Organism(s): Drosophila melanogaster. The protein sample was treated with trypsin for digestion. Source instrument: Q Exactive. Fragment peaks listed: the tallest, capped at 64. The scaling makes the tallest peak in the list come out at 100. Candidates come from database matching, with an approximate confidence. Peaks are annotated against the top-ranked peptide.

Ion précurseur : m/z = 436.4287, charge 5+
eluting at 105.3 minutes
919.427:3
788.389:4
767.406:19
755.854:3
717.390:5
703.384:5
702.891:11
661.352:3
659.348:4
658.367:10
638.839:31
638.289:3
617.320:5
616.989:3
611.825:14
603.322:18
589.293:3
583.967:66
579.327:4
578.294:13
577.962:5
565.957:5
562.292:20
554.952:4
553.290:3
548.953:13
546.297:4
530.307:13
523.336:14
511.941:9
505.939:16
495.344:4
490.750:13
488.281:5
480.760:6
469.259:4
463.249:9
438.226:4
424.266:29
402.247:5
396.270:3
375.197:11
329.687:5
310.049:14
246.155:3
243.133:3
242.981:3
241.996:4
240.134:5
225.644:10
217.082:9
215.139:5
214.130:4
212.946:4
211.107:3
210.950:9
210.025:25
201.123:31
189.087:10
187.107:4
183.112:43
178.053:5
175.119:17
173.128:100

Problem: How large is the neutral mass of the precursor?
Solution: (m/z − 1.00728) × 5 = 2177.107 Da.

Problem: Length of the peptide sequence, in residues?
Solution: Peptide length = 18 residues.

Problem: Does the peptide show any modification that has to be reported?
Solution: Nope.

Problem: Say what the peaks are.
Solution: 173.128 (a2+); 175.119 (y1+); 183.112 (b2-H2O+); 187.107 (int(VS)); 189.087 (int(SE-CO)); 201.123 (b2+); 215.139 (int(LE-CO)); 217.082 (int(SE)); 225.644 (y3++); 243.133 (int(LE)); 511.941 (y12+++); 546.297 (y8++); 554.952 (y13+++); 562.292 (y4-NH3+); 579.327 (y4+); 583.967 (y14+++); 603.322 (y9++); 616.989 (y15+++); 617.320 (y15+++ isotope); 638.839 (y10++); 702.891 (y11++); 767.406 (y12++)

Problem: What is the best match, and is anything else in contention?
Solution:
1. SLEVSEEKANQRVEEFKR | very strong, 99%

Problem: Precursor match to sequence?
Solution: The error is -0.2 ppm relative to the theoretical m/z of 436.4288.

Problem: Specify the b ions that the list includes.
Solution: b2.

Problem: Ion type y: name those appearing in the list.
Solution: y1, y3, y4, y8, y9, y10, y11, y12, y13, y14 and y15.

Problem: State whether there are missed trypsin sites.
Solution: 3; cleavage was missed after K8, R12 and K17.